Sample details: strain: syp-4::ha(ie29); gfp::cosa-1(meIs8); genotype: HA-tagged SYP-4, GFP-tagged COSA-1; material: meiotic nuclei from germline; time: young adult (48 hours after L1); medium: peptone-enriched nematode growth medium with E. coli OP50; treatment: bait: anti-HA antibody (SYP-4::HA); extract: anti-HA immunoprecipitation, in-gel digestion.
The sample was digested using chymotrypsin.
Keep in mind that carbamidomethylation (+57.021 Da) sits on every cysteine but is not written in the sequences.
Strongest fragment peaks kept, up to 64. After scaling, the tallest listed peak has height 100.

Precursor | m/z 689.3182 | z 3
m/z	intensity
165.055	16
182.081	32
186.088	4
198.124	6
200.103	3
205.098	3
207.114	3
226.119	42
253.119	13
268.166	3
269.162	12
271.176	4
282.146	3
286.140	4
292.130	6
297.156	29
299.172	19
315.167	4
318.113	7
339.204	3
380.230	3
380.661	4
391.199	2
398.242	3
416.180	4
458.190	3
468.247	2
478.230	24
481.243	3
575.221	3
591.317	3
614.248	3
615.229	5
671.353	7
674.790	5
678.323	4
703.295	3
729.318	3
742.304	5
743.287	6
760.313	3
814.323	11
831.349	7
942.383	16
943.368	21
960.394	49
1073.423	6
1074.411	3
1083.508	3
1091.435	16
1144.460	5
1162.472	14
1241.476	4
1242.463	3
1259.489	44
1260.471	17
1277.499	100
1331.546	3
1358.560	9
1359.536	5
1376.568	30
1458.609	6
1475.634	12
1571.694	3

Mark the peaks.
182.081 y1, 253.119 y2, 478.230 y5, 591.317 y6, 186.088 b2, 703.295 b7, 760.313 b8, 380.661 b8++, 831.349 b9, 416.180 b9++, 960.394 b10, 1091.435 b11, 1162.472 b12, 1277.499 b13, 1376.568 b14, 1475.634 b15, 614.248 b6-H2O, 615.229 b6-NH3, 742.304 b8-H2O, 743.287 b8-NH3, 814.323 b9-NH3, 942.383 b10-H2O, 943.368 b10-NH3, 1073.423 b11-H2O, 1074.411 b11-NH3, 1144.460 b12-H2O, 1259.489 b13-H2O, 1260.471 b13-NH3, 1358.560 b14-H2O, 1359.536 b14-NH3, 1458.609 b15-NH3, 729.318 b15-H2O++, 1571.694 b16-NH3, 200.103 AGA internal, 226.119 PGA internal, 268.166 LPG internal, 286.140 ADV internal, 297.156 PGAA internal, 318.113 MAD internal, 339.204 LPGA internal

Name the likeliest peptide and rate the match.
{"QGHHGDAGAEMADVVLPGAAY": "99%"}

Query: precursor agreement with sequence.
The computed m/z is 689.3181; the error is therefore +0.2 ppm.

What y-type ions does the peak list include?
y1, y2, y5 and y6.

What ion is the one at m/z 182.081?
m/z 182.081 corresponds to y1, i.e. the last residue (Y), charge 1+.